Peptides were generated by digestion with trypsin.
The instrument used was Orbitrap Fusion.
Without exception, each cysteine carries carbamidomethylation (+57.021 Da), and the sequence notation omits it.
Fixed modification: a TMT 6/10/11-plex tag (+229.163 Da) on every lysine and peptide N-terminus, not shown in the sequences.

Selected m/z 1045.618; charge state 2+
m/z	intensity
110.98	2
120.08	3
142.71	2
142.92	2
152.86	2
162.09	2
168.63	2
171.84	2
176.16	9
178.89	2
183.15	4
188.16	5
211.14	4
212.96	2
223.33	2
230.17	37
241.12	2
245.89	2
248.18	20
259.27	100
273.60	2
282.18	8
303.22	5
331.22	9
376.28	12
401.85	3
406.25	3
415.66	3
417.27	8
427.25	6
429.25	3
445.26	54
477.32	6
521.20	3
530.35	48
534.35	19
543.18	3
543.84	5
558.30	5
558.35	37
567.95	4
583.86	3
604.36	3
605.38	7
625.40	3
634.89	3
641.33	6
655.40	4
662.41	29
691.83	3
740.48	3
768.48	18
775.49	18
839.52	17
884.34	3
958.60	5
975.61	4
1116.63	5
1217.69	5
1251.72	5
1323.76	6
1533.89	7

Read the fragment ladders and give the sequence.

The neutral mass is 2089.221 Da for the 2+ precursor at m/z 1045.618.

y series | from C-terminus | start H2O + H+ (19.018):
y1 376.28: +357.26 = K(+229.16)
y2 477.32: +101.04 = T
y3 534.35: +57.03 = G
y4 605.38: +71.03 = A
y5 662.41: +57.03 = G
y6 775.49: +113.08 = L/I
y8 975.61: +200.12 = a gap that could be L/I + S, or T + V
y10 1251.72: +276.11 = a gap that could be E + F
Delta mass, final y ion to intact peptide (MH+): 838.51 = a gap, not read here

From a start of one proton (1.007), the b ions read from the N-terminal end:
b1 331.22: +330.21 = T with the terminal +229.16
b2 445.26: +114.04 = N
b3 558.35: +113.09 = L/I
b4 655.40: +97.05 = P
b5 768.48: +113.08 = L/I
b6 839.52: +71.04 = A

So far the sequence reads TNLPLA(276.11 Da)(200.12 Da)LGAGTK, with masses in place of the unread parts. Each L may be isoleucine.

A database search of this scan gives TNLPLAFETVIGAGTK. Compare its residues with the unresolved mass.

- FE: calculated 276.111, observed 276.11
- TV: calculated 200.116, observed 200.12
Whole peptide: calculated 2089.219 Da, measured 2089.221.

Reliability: confident
Fragment assignments:
- 445.26: b2
- 530.35: a3
- 230.17: tag ion
- 558.35: b3
- 662.41: y5
- 534.35: y3
- 768.48: b5
- 775.49: y6
- 839.52: b6
- 376.28: y1
- 331.22: b1
- 417.27: a2
- 282.18: int. PLA
- 605.38: y4
- 477.32: y2
- 427.25: b2-H2O
- 1251.72: y10
- 303.22: a1
- 655.40: b4
- 975.61: y8
- 211.14: int. LP
- 183.15: int. LP-CO
- 120.08: imm F
- 429.25: int. PLAF